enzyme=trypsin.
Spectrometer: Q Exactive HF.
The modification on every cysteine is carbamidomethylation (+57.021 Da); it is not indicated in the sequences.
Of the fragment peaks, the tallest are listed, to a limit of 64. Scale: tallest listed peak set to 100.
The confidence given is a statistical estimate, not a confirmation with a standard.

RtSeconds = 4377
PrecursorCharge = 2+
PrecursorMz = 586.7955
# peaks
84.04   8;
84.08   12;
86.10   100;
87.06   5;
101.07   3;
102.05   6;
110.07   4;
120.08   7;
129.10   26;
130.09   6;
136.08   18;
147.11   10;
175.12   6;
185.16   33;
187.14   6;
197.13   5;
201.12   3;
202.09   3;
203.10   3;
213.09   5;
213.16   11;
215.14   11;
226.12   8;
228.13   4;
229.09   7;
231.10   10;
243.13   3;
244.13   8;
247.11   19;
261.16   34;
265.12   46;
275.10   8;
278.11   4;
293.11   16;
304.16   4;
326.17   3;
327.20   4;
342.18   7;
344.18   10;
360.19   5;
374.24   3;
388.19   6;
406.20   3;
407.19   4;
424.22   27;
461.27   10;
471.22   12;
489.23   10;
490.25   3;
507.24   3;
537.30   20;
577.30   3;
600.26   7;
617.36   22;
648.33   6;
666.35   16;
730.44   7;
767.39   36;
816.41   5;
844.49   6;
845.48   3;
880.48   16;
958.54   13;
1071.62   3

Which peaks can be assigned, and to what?
147.11 y1 +K | 261.16 y2 +N | 424.22 y3 +Y | 537.30 y4 +I | 666.35 y5 +E | 767.39 y6 +T | 880.48 y7 +L | 293.11 b2 +EY | 406.20 b3 +L | 507.24 b4 +T | 129.10 y1-H2O | 130.09 y1-NH3 | 244.13 y2-NH3 | 407.19 y3-NH3 | 648.33 y5-H2O | 275.10 b2-H2O | 388.19 b3-H2O | 489.23 b4-H2O | 102.05 a1 | 265.12 a2 | 187.14 int LT-CO | 197.13 int LT-H2O | 203.10 int TE-CO | 213.09 int TE-H2O | 215.14 int LT | 231.10 int TE | 243.13 int EI | 278.11 int YN | 326.17 int LTE-H2O | 344.18 int LTE | 84.04 immonium E-H2O | 84.08 immonium K-NH3 | 86.10 immonium L/I | 87.06 immonium N | 136.08 immonium Y

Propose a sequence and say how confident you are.
EYLTEIYNK
Estimated probability: 99%

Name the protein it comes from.
Inner spore coat protein (BATR1942_18400, A0ABM5M311), residues 218 to 226.

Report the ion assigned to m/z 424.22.
The ion observed at m/z 424.22 is y3. It represents the last 3 residues (YNK), charge 1+.

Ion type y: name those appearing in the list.
y1, y2, y3, y4, y5, y6 and y7.